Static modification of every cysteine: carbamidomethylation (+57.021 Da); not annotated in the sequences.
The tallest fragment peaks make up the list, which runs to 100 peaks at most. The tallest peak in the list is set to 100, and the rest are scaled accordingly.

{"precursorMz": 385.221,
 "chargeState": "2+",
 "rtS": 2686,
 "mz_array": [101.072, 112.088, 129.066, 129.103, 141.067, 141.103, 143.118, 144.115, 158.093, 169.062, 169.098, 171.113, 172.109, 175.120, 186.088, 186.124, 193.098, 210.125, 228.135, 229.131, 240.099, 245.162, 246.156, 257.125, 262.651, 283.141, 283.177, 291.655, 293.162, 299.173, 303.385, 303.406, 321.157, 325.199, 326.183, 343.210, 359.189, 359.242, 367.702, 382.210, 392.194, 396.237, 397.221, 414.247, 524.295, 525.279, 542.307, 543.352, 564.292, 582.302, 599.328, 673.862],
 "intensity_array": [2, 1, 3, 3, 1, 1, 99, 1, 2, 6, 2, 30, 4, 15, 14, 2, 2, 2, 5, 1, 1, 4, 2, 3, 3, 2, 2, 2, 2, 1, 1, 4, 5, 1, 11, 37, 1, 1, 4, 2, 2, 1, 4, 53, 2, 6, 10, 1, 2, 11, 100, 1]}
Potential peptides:
  GLGQAPAR (almost certain)
Mods: none
Formula: C32H56N12O10
Intensity explained: 87%
Bonds covered: 6 of 7
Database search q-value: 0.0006
Protein: Acetyl-CoA acetyltransferase 1, isoform A (Acat1, Q9W3N9)
Residues: 81-88
Species: Drosophila melanogaster
Cleavage: one end was not made by the enzyme
Peak labels: {"y6": 599.328, "a2": 143.118, "y4": 414.247, "y3": 343.210, "b2": 171.113, "y1": 175.120, "int. GQ": 186.088, "y6-NH3": 582.302, "y3-NH3": 326.183, "y5": 542.307, "y5-NH3": 525.279, "b3": 228.135, "y4-NH3": 397.221, "int. GQA": 257.125, "y2": 246.156, "int. AP": 169.098, "immonium Q": 101.072, "y1-NH3": 158.093, "b3-H2O": 210.125, "y6-NH3²⁺": 291.655, "y2-NH3": 229.131, "immonium R-NH3": 112.088, "int. LGQ": 299.173, "y4-H2O": 396.237, "y3-H2O": 325.199, "int. AP-CO": 141.103}

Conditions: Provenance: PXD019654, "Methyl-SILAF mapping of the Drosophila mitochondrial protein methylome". Material from Drosophila melanogaster was analysed. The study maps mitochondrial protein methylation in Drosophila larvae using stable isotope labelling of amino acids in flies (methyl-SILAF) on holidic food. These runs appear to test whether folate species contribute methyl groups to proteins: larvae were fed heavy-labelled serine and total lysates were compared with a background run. The digestion used trypsin. Peptide fragmentation: HCD.